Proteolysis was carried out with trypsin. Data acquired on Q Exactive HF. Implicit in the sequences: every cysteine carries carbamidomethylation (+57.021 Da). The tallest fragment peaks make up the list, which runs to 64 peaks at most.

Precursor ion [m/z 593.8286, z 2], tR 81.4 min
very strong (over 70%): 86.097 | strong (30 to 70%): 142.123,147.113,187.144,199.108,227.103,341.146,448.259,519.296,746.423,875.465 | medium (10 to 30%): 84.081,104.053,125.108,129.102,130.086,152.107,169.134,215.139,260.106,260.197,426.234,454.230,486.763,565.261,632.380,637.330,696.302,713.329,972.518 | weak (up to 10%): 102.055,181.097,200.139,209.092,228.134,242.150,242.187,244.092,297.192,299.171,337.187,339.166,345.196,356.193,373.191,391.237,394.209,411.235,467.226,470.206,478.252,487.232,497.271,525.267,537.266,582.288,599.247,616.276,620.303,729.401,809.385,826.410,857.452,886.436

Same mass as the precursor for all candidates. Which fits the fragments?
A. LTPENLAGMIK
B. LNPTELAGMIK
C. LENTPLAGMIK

Option A: LTPENLAGMIK. Matched b and y fragment ions: 11 for A, 8 for B and 6 for C.

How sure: confident
Fragment annotation:
  147.113 y1
  260.197 y2
  391.237 y3
  448.259 y4
  519.296 y5
  632.380 y6
  746.423 y7
  875.465 y8
  972.518 y9
  486.763 y9^2+
  215.139 b2
  129.102 y1-H2O
  130.086 y1-NH3
  242.187 y2-H2O
  729.401 y7-NH3
  857.452 y8-H2O
  478.252 y9-NH3^2+
  537.266 b5-H2O
  187.144 a2
  181.097 internal TP-H2O
  199.108 internal TP
  200.139 internal NL-CO
  209.092 internal PE-H2O
  227.103 internal PE
  228.134 internal NL
  242.150 internal LAG
  244.092 internal EN
  260.106 internal AGM
  299.171 internal NLA
  341.146 internal PEN
  356.193 internal NLAG
  373.191 internal LAGM
  454.230 internal PENL
  525.267 internal PENLA
  582.288 internal PENLAG
  84.081 immonium K-NH3
  86.097 immonium L/I
  102.055 immonium E
  104.053 immonium M